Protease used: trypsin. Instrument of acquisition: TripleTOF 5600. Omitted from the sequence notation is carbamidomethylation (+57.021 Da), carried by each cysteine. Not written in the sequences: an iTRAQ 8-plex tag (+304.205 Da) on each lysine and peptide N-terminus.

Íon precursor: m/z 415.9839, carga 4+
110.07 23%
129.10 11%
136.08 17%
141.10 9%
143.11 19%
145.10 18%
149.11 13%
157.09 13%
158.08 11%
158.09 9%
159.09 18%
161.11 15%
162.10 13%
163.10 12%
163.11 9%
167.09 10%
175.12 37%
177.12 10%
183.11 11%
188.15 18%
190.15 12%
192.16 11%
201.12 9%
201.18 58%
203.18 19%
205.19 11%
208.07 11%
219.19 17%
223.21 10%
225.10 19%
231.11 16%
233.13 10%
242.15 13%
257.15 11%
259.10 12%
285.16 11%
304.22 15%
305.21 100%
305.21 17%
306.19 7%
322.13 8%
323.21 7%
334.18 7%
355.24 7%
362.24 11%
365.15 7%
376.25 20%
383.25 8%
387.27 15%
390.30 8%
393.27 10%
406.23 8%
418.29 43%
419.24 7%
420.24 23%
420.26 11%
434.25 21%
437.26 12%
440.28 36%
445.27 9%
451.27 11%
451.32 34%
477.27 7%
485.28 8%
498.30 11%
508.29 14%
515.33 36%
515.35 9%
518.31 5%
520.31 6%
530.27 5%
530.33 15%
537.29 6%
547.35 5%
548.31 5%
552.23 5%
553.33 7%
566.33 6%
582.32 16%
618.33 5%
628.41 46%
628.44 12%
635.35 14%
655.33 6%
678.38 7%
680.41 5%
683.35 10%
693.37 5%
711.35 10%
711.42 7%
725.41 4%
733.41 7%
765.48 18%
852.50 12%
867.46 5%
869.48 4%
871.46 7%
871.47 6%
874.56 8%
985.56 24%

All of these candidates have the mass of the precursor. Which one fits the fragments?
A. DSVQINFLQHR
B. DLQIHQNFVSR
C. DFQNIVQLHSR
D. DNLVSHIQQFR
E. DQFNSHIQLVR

Candidate E: DQFNSHIQLVR. The matched b and y ions number 3 for A, 4 for B, 3 for C, 2 for D and 9 for E.

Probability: 99%
Fragment assignments: 110.07 H immonium, 158.09 y1-17, 175.12 y1, 305.21 tag ion, 383.25 y6^2+, 387.27 y3, 420.24 b1, 498.30 y4-17, 515.33 y4, 520.31 a2, 548.31 b2, 628.41 y5, 765.48 y6, 852.50 y7